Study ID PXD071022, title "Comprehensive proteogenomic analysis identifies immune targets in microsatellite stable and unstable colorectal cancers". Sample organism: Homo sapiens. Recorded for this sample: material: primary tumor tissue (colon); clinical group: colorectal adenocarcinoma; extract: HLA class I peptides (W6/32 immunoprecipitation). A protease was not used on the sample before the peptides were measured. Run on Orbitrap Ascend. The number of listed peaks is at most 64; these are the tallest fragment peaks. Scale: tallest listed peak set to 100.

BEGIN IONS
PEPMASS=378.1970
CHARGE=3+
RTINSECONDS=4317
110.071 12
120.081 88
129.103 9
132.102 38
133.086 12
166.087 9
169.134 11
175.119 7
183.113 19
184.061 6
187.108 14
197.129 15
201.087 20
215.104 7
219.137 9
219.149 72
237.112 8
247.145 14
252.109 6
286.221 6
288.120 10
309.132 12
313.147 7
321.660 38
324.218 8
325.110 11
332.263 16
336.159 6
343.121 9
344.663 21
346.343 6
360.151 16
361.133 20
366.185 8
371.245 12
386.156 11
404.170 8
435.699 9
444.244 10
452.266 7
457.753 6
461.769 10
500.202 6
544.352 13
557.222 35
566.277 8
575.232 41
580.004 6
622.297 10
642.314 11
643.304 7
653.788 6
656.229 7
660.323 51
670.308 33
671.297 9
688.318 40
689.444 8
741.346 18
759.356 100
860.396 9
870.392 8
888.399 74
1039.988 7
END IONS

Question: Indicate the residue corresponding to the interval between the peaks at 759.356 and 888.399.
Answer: Observed difference: 129.043. Matching residue: glutamate (E). Residue mass: 129.043.

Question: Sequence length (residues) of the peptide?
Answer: The peptide is 10 residues long.

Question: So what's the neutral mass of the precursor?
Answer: 1131.569 Da, i.e. (m/z − 1.00728) × 3.

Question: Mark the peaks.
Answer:
110.07: Imm-H
132.10: y1
201.09: internal AE
252.11: internal HN
288.12: b5++
309.13: internal HNG
344.66: b6++
386.16: b3-H2O
404.17: b3
435.70: b8-H2O++
500.20: b4-H2O
557.22: b5-H2O
575.23: b5
660.32: a6
670.31: b6-H2O
671.30: b6-NH3
688.32: b6
741.35: b7-H2O
759.36: b7
870.39: b8-H2O
888.40: b8

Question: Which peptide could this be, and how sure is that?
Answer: EHHNGIAELL (near certain)

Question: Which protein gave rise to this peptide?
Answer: Serine/threonine-protein phosphatase 2A 56 kDa regulatory subunit delta isoform (PPP2R5D, Q14738), residues 292 to 301; it is shared, with other genes numbering 1.

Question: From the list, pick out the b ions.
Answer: b3, b5, b6, b7 and b8.

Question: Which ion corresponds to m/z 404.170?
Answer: m/z 404.170 corresponds to b3, i.e. the first 3 residues (EHH), charge 1+.

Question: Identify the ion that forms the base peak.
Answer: The identity of the m/z 759.356 peak is b7: the first 7 residues (EHHNGIA), charge 1+.